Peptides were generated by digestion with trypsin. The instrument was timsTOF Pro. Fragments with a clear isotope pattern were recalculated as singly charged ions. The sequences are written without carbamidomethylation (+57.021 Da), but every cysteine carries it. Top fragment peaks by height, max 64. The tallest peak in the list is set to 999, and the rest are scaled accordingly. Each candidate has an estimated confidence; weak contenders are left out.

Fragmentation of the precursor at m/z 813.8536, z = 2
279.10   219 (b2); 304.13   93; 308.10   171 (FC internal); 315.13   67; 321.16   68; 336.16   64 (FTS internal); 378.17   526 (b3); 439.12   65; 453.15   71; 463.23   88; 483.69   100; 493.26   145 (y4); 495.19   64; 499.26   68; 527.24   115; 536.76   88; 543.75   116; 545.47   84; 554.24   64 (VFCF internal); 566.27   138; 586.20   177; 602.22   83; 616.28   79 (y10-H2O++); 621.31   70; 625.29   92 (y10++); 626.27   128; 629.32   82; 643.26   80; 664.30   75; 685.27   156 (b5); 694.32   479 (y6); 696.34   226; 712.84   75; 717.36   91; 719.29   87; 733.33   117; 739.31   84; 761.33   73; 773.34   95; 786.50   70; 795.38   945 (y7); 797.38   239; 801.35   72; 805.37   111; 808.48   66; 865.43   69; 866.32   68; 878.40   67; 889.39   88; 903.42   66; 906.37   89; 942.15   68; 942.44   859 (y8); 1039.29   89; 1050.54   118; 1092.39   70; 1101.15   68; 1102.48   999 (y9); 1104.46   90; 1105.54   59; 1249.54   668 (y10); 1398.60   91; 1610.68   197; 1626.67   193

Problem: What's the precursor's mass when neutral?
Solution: A neutral mass of 1625.693 Da follows from (m/z − 1.00728) × 2.

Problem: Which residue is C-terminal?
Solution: Arginine, i.e. R.

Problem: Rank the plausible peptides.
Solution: YDVFCFTSNFNGR
Confidence: 0.99

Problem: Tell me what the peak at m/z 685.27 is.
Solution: The peak at m/z 685.27 is assigned to b5, which represents the first 5 residues (YDVFC), charge 1+.